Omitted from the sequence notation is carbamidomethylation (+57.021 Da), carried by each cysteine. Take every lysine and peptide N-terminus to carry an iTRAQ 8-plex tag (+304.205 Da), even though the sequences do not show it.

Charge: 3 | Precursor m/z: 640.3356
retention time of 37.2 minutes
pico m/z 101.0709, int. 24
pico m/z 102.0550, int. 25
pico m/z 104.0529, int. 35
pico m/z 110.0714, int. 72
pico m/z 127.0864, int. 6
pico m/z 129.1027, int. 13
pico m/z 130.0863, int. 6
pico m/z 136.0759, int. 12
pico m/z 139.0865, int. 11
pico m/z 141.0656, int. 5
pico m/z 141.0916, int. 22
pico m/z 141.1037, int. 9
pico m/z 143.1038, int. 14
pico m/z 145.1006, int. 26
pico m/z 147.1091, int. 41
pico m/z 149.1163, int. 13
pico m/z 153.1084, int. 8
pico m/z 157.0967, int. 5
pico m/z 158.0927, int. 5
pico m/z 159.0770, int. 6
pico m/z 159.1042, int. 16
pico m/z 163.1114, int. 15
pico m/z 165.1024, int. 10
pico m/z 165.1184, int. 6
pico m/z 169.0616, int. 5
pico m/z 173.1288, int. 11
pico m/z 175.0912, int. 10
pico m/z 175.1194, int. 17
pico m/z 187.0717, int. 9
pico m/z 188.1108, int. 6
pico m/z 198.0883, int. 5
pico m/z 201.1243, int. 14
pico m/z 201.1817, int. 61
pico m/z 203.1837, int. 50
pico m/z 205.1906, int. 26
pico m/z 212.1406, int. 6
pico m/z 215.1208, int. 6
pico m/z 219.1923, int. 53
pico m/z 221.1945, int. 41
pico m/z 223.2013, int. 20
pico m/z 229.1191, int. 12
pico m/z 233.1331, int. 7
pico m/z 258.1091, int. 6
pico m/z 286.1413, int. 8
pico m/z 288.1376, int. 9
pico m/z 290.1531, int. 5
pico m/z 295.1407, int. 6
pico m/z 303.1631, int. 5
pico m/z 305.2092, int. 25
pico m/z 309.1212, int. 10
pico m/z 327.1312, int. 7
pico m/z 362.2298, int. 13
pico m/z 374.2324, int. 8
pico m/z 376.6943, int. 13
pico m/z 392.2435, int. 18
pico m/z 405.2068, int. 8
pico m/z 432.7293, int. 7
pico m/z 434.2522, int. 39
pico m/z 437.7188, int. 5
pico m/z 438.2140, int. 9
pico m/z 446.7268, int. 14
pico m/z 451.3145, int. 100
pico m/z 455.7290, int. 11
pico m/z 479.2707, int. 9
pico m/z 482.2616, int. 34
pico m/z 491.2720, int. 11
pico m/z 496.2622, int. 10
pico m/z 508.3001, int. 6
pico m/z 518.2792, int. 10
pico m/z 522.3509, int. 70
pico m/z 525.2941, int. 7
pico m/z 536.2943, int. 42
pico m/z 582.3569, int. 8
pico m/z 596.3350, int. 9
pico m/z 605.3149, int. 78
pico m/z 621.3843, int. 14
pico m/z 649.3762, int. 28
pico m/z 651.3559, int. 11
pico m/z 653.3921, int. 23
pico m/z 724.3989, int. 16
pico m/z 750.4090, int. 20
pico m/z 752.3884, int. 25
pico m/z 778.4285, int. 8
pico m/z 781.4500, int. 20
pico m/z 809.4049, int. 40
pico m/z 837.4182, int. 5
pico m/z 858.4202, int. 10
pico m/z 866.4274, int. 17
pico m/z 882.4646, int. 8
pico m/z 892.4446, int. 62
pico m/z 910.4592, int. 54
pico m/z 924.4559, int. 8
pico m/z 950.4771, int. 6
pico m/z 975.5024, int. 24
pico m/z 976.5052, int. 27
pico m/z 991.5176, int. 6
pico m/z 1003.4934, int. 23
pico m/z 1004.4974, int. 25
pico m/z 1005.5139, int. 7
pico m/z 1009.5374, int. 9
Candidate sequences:
  EGNFGTVEGAMAK [probable]
Precursor error: -12.0 ppm
Peak assignments:
102.0550 Imm-E
104.0529 Imm-M
258.1091 internal-EGA
305.2092 whole tag
434.2522 b1
451.3145 y1
491.2720 b2
522.3509 y2
605.3149 b3
653.3921 y3
752.3884 b4
781.4500 y5
809.4049 b5
892.4446 b6-H2O
910.4592 b6
991.5176 b7-H2O

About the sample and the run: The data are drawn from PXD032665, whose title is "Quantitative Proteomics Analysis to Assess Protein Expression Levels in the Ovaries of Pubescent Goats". The sample was prepared from Capra hircus. Sample details: strain: Anhui white goat; material: ovary; itraq mix: prepubertal and pubertal ovaries. Peptides were generated by digestion with trypsin. Mass spectrometer used: Q Exactive HF.